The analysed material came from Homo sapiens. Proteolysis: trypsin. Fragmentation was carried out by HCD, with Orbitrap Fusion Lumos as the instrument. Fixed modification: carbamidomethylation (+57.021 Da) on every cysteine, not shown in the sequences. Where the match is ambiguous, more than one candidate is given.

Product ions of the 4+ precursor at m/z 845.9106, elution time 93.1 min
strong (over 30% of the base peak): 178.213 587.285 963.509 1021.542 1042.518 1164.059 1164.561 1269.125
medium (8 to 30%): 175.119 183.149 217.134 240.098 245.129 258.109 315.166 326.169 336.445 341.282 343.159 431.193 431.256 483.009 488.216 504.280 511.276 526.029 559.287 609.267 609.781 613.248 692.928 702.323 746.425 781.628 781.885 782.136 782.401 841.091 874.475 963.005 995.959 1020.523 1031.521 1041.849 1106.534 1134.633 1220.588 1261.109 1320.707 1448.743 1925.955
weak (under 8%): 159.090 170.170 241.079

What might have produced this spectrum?
EQPFGEGVPLDGDDPEHIQWIFQK[GG]SLER
Confidence: confident, 99%

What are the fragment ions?
159.09 = immonium W; 175.12 = y1+; 217.13 = int PF-CO; 240.10 = b2-H2O+; 241.08 = b2-NH3+; 245.13 = int PF; 258.11 = b2+; 326.17 = int PLD; 343.16 = int GEGV; 431.19 = int PFGE; 488.22 = int PFGEG; 504.28 = y4+; 511.28 = y7++; 587.29 = int PFGEGV; 613.25 = int PLDGDD; 746.43 = y5+; 874.48 = y6+; 963.01 = y14++; 963.51 = y14++ 13C; 1020.52 = y15++; 1021.54 = y7+; 1041.85 = y26+++; 1106.53 = y17++; 1134.63 = y8+; 1164.06 = y18++; 1164.56 = y18++ 13C; 1220.59 = y19++; 1269.13 = y20++; 1320.71 = y9+; 1448.74 = y10+

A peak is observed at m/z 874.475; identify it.
m/z 874.475 is assigned as y6+, that is, the last 6 residues (QKSLER), charge 1+.

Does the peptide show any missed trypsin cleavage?
Count: 0.

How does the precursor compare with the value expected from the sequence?
Error in ppm: +0.7 (calculated m/z 845.9100).